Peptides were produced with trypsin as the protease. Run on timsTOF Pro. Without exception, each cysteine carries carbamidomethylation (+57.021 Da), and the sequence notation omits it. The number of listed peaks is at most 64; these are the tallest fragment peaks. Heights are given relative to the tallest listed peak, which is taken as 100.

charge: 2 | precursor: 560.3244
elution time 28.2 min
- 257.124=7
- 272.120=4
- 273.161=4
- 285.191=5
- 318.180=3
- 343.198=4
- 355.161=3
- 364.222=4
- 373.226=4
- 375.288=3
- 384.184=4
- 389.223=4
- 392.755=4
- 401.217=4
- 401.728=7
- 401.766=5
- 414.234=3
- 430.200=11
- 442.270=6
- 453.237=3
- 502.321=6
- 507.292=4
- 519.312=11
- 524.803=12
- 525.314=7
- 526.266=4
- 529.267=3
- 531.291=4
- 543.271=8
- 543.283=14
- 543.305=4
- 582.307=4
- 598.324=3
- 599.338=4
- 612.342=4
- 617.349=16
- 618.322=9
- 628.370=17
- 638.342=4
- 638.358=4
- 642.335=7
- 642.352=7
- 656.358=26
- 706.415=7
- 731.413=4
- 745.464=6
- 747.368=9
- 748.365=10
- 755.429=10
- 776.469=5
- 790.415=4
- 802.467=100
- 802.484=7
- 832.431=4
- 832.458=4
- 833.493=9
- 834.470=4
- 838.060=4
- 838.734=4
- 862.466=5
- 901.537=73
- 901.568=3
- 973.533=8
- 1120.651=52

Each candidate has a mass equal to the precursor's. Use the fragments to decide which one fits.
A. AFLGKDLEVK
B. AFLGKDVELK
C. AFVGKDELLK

AFVGKDELLK, labeled C. A count of matched b and y ions gives 4 for A, 5 for B and 10 for C.

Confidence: 0.99
Annotation: 285.191 = internal-VGK; 318.180 = b3; 364.222 = y6-H2O^2; 373.226 = y6^2; 442.270 = y8-H2O^2; 502.321 = y4; 524.803 = y9^2; 599.338 = y5-H2O; 617.349 = y5; 618.322 = b6; 747.368 = b7; 802.467 = y7; 901.537 = y8; 973.533 = b9